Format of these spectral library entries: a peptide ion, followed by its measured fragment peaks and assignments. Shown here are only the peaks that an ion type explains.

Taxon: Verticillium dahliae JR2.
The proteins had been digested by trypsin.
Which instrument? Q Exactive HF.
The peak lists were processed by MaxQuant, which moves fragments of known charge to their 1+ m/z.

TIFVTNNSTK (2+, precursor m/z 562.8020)
'84.082': 6 immonium K-NH3
'86.097': 10 immonium L/I
'87.056': 2 immonium N
'120.081': 17 immonium F
'129.103': 10 y1-H2O
'130.086': 1 y1-NH3
'147.113': 4 y1
'173.129': 8 int VT-CO
'187.144': 100 a2
'197.129': 2 b2-H2O
'201.124': 3 int VT
'215.139': 24 b2
'216.098': 1 int TN
'219.149': 12 int FV-CO
'247.144': 4 int FV
'330.140': 1 int TNN
'335.192': 4 y3
'362.206': 5 b3
'449.234': 4 y4
'647.295': 1 y6-NH3
'664.328': 35 y6
'763.396': 12 y7
'892.446': 1 y8-H2O
'893.435': 5 y8-NH3
'910.465': 47 y8
Match probability: 99%

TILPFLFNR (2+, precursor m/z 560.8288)
'86.097': 13 immonium L/I
'120.081': 2 immonium F
'175.118': 2 y1
'187.144': 64 a2
'215.139': 44 b2
'217.135': 8 int PF-CO
'245.129': 5 int PF
'261.159': 1 int FL
'328.225': 2 b3
'358.212': 4 int LPF
'436.231': 5 y3
'549.315': 16 y4
'696.385': 17 y5
'776.412': 2 y6-NH3
'793.437': 100 y6
'906.520': 19 y7
Match probability: 99%

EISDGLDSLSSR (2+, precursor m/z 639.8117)
'102.056': 3 a1
'143.118': 3 int GL-CO
'157.061': 3 int SS-H2O
'158.093': 2 y1-NH3
'171.113': 3 int GL
'173.130': 2 int IS-CO
'175.072': 2 int SS
'175.119': 14 y1
'201.124': 2 int IS
'203.067': 8 int SD
'215.139': 99 a2
'225.124': 9 b2-H2O
'243.134': 11 b2
'245.124': 2 y2-NH3
'260.088': 18 int SDG
'262.152': 6 y2
'286.140': 2 int DGL
'312.156': 8 b3-H2O
'331.174': 1 y3-H2O
'332.155': 2 y3-NH3
'349.183': 15 y3
'373.172': 2 int ISDG
'427.186': 3 b4-H2O
'462.266': 8 y4
'484.202': 8 b5-H2O
'549.300': 50 y5
'664.327': 63 y6
'777.414': 15 y7
'816.424': 3 y8-H2O
'834.430': 59 y8
'949.462': 22 y9
'1018.483': 11 y10-H2O
'1036.493': 100 y10
Match probability: 99%

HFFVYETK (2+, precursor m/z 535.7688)
'147.113': 33 y1
'230.150': 19 y2-H2O
'248.160': 70 y2
'257.140': 96 a2
'285.134': 100 b2
'359.191': 15 y3-H2O
'377.202': 6 y3
'394.160': 4 int YET
'394.214': 6 int FFV
'414.192': 29 b3-H2O
'432.203': 27 b3
'503.279': 16 a4
'527.255': 5 precursor-NH3 2+
'531.272': 35 b4
'539.249': 5 int FVYE
'540.269': 31 y4
'639.335': 15 y5
'666.338': 5 a5
'694.330': 13 b5
'768.398': 5 y6-H2O
'786.401': 82 y6
'795.380': 5 a6
'823.380': 40 b6
'915.467': 4 y7-H2O
'933.471': 82 y7
Match probability: 99%

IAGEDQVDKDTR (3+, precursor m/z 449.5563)
'101.072': 3 immonium Q
'102.055': 7 immonium E
'112.089': 1 immonium R-NH3
'129.066': 5 int AG
'157.134': 20 a2
'158.092': 1 y1-NH3
'159.077': 7 int GE-CO
'175.119': 11 y1
'185.129': 8 b2
'187.071': 11 int GE
'216.098': 2 int DQ-CO
'217.080': 2 int DT
'244.093': 8 int DQ
'245.077': 1 int ED
'258.108': 6 int AGE
'259.139': 2 y2-NH3
'276.167': 100 y2
'302.100': 6 int GED
'373.135': 6 int EDQ
'391.194': 6 y3
'431.228': 3 y7 2+
'519.288': 16 y4
'553.262': 1 y9 2+
'634.317': 33 y5
'733.384': 23 y6
'844.413': 13 y7-NH3
'861.439': 8 y7
'976.471': 23 y8
'1162.535': 24 y10
'1233.571': 31 y11
Match probability: 99%